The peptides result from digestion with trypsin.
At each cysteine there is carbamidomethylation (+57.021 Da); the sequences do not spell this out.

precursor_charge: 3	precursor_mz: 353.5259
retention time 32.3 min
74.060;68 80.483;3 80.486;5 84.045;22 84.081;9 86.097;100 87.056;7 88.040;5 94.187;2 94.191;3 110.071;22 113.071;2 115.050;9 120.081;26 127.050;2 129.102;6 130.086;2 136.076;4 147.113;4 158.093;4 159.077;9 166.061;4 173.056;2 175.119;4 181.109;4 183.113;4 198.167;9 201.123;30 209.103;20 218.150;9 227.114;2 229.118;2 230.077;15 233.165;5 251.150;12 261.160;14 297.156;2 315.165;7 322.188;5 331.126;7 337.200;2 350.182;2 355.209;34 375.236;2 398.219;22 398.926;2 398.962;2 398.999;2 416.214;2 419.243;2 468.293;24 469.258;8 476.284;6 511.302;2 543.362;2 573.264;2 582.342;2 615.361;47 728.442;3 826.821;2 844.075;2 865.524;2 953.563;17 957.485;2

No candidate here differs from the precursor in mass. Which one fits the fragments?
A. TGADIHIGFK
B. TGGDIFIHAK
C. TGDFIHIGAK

Answer: B (TGGDIFIHAK).

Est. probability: 0.99
Peak labels: L/I immonium = 86.097, y1^2 = 74.060, y5 = 615.361, y3 = 355.209, y2-17 = 201.123, F immonium = 120.081, y4 = 468.293, internal FIH = 398.219, H immonium = 110.071, internal HA = 209.103, internal GGD = 230.077, internal IF = 261.160, internal IH = 251.150, b2 = 159.077, internal GG = 115.050, K-17 immonium = 84.081, y2 = 218.150, internal FIHA = 469.258, b4 = 331.126, internal GG-28 = 87.056, y1-18 = 129.102, internal IHA = 322.188, internal IF-28 = 233.165, D immonium = 88.040, y1 = 147.113, internal HA-28 = 181.109, y6 = 728.442, internal GD = 173.056, y1-17 = 130.086, b6-18 = 573.264, y3-18 = 337.200, internal IFIH = 511.302, internal DI = 229.118